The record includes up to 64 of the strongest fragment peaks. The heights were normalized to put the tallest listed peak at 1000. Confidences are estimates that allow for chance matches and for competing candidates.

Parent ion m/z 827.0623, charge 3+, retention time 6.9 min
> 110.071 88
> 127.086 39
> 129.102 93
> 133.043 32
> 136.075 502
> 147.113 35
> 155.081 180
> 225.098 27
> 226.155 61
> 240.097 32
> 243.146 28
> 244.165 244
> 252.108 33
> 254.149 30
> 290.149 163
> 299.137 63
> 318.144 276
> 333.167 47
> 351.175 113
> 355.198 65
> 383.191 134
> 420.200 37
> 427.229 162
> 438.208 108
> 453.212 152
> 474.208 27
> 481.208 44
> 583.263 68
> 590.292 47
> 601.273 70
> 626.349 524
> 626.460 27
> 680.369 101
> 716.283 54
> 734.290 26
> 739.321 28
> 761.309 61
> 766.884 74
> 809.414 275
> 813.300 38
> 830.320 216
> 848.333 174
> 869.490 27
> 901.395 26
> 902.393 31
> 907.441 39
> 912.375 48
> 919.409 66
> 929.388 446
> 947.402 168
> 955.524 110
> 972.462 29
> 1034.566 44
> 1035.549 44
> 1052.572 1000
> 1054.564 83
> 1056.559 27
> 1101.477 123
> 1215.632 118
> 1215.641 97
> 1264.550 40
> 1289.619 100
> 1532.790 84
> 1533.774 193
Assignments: 147.113 [y1 +K]; 244.165 [y2 +P]; 626.349 [y6]; 955.524 [y9 +SNK]; 1052.572 [y10 +P]; 1215.641 [y11 +Y]; 1532.790 [y14 +PGY]; 766.884 [y14²⁺]; 351.175 [b3 +VNH]; 438.208 [b4 +S]; 601.273 [b5 +Y]; 761.309 [b6 +C[+57.0215]]; 848.333 [b7 +S]; 947.402 [b8 +V]; 474.208 [b8²⁺]; 1101.477 [b10 +PG]; 1264.550 [b11 +Y]; 129.102 [y1-H2O]; 226.155 [y2-H2O]; 355.198 [y3-H2O]; 1034.566 [y10-H2O]; 1035.549 [y10-NH3]; 333.167 [b3-H2O]; 420.200 [b4-H2O]; 583.263 [b5-H2O]; 830.320 [b7-H2O]; 929.388 [b8-H2O]; 919.409 [a8]; 127.086 [internal PG-CO]; 155.081 [internal PG]; 225.098 [internal HS]; 243.146 [internal NK]; 252.108 [internal NH]; 254.149 [internal VPG]; 299.137 [internal PSN]; 318.144 [internal PGY]; 383.191 [internal PGVE]; 427.229 [internal PSNK]; 481.208 [internal PGYY]; 110.071 [imm H]; 133.043 [imm C(cam)]; 136.075 [imm Y]
Peptide candidates:
#1 VNHSYC[+57.0215]SVPGYYPSNKPGVEPK: almost certain
Modifications: carbamidomethylation on C6; Chemical formula: C111H163N29O34S; Precursor error: +0.5 ppm; Measured neutral mass: 2478.165 Da; Order not fixed by the main ion series: V1-H3, P9-G10, S14-K16, P17-E20

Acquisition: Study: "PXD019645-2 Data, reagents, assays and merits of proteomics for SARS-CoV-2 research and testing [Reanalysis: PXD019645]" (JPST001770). Cleavage enzyme: trypsin. Acquisition instrument: Orbitrap Fusion Lumos.